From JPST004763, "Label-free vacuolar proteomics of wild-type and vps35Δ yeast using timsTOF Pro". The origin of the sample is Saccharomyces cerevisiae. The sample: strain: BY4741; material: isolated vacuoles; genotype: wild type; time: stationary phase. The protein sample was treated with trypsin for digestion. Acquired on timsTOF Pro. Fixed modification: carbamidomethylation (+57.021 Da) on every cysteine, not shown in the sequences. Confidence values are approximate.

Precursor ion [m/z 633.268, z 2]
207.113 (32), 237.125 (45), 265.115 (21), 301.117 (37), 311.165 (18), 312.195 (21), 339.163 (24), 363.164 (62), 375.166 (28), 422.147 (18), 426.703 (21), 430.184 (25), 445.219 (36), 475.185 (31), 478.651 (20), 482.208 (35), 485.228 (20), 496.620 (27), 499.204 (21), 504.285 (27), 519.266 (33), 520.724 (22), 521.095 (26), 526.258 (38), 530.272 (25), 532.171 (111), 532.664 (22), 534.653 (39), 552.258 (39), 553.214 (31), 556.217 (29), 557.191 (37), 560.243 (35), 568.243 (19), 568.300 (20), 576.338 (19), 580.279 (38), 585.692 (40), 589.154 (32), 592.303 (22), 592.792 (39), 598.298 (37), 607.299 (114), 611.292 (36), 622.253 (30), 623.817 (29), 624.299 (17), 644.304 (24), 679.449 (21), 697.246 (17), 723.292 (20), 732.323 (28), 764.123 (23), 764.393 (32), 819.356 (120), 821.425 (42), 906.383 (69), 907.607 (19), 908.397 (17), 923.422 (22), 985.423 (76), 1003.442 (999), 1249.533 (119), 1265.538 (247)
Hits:
* FDPSSSDSNGPR - high
PTMs: none
Elemental formula: C51H76N16O22
Intensity explained: 45%
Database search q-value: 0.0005
Source protein: Exosome complex exonuclease RRP6 (RRP6, Q12149)
Protein positions: 704-715
Protein's organism: Saccharomyces cerevisiae
Marked peaks: 530.272 (y5), 732.323 (y7), 819.356 (y8), 906.383 (y9), 985.423 (y10-H2O), 1003.442 (y10), 1265.538 (precursor)